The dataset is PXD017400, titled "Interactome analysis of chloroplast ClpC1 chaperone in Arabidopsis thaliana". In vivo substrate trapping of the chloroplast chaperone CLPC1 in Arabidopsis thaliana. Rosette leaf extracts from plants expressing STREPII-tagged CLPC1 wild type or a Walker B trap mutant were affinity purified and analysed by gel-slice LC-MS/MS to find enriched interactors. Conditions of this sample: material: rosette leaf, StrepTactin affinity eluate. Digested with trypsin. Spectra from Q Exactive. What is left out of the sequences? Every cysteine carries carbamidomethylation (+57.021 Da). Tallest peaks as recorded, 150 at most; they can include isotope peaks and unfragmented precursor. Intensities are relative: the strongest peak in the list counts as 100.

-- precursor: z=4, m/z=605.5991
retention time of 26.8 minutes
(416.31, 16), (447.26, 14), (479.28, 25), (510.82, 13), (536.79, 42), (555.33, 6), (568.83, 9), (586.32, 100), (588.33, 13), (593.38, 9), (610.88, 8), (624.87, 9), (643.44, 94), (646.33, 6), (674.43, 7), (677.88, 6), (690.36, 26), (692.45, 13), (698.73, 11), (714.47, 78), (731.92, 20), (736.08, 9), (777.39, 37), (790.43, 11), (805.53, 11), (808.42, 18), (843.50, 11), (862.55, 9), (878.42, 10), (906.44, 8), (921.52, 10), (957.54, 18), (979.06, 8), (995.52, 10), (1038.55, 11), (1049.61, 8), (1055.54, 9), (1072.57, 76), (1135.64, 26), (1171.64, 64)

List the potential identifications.
TLLHKVLGWSIVDNEAGGLKIR
Probability: 0.99
Next best: none

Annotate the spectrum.
479.28 is y9++, 536.79 is y10++, 586.32 is y11++, 593.38 is b5+, 624.87 is b11++, 643.44 is y6+, 674.43 is b6-H2O+, 677.88 is y13-NH3++, 692.45 is b6+, 714.47 is y7+, 731.92 is b13++, 805.53 is b7+, 843.50 is y8+, 862.55 is b8+, 957.54 is y9+, 1055.54 is y10-NH3+, 1072.57 is y10+, 1135.64 is b10+, 1171.64 is y11+

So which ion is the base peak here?
The peak at m/z 586.32 is assigned to y11++, which represents the last 11 residues (VDNEAGGLKIR), charge 2+.

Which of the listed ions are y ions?
y6, y7, y8, y9, y10 and y11.

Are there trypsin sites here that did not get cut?
2, C-terminal to K5 and K20.

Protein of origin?
Probable pterin-4-alpha-carbinolamine dehydratase, chloroplastic (ATP1, Q9LU63), residues 121 to 142; it is shared, with other genes numbering 1.